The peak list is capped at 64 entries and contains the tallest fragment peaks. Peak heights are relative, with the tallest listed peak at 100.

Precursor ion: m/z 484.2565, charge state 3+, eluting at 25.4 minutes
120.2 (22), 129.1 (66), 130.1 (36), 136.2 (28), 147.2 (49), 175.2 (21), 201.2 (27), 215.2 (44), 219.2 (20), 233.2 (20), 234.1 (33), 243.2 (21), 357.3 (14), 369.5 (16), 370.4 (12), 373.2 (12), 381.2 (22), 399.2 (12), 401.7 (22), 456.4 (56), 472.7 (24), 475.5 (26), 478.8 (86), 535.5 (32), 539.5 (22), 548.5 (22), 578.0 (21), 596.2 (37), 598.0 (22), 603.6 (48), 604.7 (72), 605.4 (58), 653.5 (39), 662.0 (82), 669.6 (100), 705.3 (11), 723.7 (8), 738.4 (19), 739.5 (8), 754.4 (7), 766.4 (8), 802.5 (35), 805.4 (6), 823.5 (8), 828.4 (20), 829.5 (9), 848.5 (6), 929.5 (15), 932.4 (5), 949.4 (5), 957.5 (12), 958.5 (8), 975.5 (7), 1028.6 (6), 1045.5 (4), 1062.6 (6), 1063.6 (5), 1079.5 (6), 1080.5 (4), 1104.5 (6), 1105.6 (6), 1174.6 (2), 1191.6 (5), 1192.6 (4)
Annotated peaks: 120.2 is Imm-F, 129.1 is y1-H2O, 147.2 is y1, 243.2 is b2-NH3 or y2-NH3, 373.2 is b3, 381.2 is y6-NH3(2+) or y6-H2O(2+), 401.7 is b7-H2O(2+), 596.2 is y10(2+) or b10(2+), 662.0 is y11(2+), 957.5 is b8, 958.5 is b8 iso1, 1104.5 is b9
ID: KMIGDKM[Oxidation]HFSLK
Confidence in the match: 60%
Could also be: something else (40%)
Observed mass: 1449.748 Da

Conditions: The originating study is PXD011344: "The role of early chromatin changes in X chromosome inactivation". Derived from Mus musculus. The sample: strain: TX1072 female embryonic stem cell line or derived clone; material: embryonic stem cell nuclear extract; extract: anti-FLAG immunoprecipitation, on-bead digest. Digestion enzyme: trypsin. Run on Orbitrap Fusion, fragmented with HCD. Fragment masses are of low resolution, good to about 0.5 m/z.